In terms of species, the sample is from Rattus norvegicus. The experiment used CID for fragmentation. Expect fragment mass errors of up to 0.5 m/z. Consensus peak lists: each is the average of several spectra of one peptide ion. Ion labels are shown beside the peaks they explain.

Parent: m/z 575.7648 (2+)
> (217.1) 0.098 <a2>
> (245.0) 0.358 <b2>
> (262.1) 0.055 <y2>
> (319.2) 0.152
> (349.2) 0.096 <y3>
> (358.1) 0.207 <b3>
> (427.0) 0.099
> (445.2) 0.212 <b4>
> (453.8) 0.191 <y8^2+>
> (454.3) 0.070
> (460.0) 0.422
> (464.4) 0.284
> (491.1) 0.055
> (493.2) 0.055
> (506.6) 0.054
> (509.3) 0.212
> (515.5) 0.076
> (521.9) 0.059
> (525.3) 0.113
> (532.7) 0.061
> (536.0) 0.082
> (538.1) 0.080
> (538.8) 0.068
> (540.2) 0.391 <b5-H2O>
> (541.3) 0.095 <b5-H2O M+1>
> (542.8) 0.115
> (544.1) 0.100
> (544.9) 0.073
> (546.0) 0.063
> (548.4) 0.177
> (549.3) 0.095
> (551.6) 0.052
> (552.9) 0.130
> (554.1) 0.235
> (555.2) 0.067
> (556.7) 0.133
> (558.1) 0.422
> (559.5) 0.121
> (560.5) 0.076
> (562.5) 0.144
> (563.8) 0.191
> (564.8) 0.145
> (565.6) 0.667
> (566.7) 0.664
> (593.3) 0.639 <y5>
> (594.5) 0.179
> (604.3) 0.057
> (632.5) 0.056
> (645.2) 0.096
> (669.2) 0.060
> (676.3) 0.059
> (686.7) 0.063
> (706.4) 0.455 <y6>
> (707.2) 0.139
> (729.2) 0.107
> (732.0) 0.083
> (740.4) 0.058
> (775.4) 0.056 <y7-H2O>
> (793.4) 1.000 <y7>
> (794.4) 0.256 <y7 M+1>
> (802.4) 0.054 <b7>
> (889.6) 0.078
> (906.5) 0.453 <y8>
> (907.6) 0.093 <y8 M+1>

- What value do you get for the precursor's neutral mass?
  Take the m/z, subtract 1.00728, multiply what remains by 2, and you get 1149.515 Da.

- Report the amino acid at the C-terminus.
  Arginine (R)

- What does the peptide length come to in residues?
  The peptide has 10 residues.

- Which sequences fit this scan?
  DELSLEDSSR
Chance of being right: 99%

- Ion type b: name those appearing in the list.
  b2, b3, b4 and b7.